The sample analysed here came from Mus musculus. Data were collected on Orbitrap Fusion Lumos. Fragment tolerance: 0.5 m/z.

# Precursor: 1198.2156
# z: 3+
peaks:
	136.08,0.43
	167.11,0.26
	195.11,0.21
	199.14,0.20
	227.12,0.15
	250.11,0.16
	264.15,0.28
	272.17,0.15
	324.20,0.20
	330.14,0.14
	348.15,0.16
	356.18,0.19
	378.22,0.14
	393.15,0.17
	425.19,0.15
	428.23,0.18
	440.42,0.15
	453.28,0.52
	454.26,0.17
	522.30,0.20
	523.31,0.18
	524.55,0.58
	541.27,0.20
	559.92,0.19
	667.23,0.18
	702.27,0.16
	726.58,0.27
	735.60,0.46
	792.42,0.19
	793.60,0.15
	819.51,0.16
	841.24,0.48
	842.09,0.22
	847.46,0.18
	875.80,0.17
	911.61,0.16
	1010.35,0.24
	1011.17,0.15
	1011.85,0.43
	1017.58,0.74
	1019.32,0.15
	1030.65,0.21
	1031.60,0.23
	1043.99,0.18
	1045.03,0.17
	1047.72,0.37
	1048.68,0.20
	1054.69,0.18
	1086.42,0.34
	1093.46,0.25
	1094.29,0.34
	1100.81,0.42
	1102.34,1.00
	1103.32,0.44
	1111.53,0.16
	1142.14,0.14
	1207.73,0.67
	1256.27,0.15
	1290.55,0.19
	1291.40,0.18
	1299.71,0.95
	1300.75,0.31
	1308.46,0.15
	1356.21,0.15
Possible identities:
* TPS(+79.97)PPEEPS(+79.97)PLPSPTAS(+79.97)PNHTLAPASPAPVRPR [very low, 35%]
* TPS(+79.97)PPEEPS(+79.97)PLPS(+79.97)PTASPNHTLAPASPAPVRPR [very low, 15%]
* T(+79.97)PS(+79.97)PPEEPSPLPSPTAS(+79.97)PNHTLAPASPAPVRPR [very low, 10%]
* TPS(+79.97)PPEEPSPLPS(+79.97)PTAS(+79.97)PNHTLAPASPAPVRPR [very low, 10%]
Localization is not certain.
Neutral mass: 3591.625 Da
Peaks accounted for (best match): 199.14 = b2, 264.15 = y4^2+, 272.17 = y2, 348.15 = b3-H2O or y6^2+, 428.23 = y3, 440.42 = y8^2+, 524.55 = y10^2+, 559.92 = y11^2+ or b5, 735.60 = y21^3+ or y14^2+, 792.42 = y7, 841.24 = y16^2+, 1010.35 = y20-H3PO4^2+ or y19^2+, 1011.85 = y28^3+ or y29-H3PO4^3+, 1030.65 = y10-NH3, 1047.72 = y10, 1048.68 = y10 isotope, 1102.34 = y21^2+ or y22-H3PO4^2+, 1207.73 = y23^2+, 1256.27 = y24^2+